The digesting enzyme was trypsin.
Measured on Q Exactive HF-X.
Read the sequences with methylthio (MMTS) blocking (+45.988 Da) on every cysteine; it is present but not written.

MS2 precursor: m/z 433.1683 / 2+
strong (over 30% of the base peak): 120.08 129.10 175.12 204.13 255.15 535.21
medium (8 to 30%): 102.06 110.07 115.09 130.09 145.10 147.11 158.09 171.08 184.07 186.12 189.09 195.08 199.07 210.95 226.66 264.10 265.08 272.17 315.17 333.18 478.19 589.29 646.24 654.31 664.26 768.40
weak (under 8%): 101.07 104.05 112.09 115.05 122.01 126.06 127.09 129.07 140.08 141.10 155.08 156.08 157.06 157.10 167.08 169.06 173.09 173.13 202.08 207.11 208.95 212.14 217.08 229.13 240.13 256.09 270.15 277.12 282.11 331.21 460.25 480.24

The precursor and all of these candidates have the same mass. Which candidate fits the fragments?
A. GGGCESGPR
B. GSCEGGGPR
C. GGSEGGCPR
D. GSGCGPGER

Option C, GGSEGGCPR.

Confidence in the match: 99%
Peak assignments: 535.21 y5 | 255.15 y2-NH3 | 175.12 y1 | 272.17 y2 | 102.06 Imm-E | 478.19 y4 | 158.09 y1-NH3 | 184.07 b3-H2O | 664.26 y6 | 646.24 y6-H2O | 202.08 b3 | 115.05 b2 | 112.09 Imm-R-NH3